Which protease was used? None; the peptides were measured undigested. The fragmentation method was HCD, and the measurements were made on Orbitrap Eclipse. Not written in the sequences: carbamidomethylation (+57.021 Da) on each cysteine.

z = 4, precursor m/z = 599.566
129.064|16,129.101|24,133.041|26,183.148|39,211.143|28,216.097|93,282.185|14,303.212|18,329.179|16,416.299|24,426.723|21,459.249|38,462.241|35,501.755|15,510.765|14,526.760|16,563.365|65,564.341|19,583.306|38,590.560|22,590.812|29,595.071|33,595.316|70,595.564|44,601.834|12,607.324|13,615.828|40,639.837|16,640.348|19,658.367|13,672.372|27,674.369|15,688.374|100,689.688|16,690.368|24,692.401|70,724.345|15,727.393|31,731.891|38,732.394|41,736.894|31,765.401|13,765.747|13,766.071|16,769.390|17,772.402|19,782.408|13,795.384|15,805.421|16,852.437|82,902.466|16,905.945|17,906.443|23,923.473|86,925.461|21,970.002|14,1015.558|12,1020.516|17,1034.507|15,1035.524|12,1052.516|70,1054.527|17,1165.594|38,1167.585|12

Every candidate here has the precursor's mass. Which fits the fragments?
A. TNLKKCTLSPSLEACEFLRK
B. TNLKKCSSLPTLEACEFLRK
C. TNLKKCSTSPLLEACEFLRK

C fits best.

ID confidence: 0.99
Explained peaks:
  688.37 y11(2+)
  216.10 b2
  923.47 y7
  852.44 y6
  692.40 y5
  1052.52 y8
  595.32 precursor-NH3(4+)
  563.37 y4
  595.56 precursor-NH3(4+) iso1
  732.39 y12(2+) iso1
  615.83 b11(2+)
  183.15 PL-CO internal
  731.89 y12(2+)
  1165.59 y9
  583.31 y9(2+)
  459.25 y11(3+)
  462.24 y7(2+)
  595.07 precursor-H2O(4+)
  736.89 b13(2+)
  727.39 y18(3+)
  211.14 PL internal
  672.37 b12(2+)
  133.04 immonium C(cam)
  416.30 y3
  129.10 y1-H2O
  906.44 y7-NH3
  426.72 y6(2+)
  772.40 b14(2+)
  303.21 y2
  1020.52 b9
  905.95 y15(2+)
  689.69 y17(3+)
  329.18 b3
  526.76 y8(2+)
  639.84 y10(2+)
  501.76 b9-H2O(2+)
  1034.51 y8-H2O
  510.77 b9(2+)
  970.00 y16(2+)
  282.19 y4(2+)
  765.40 y19(3+)
  607.32 b11-NH3(2+)
  782.41 y13(2+)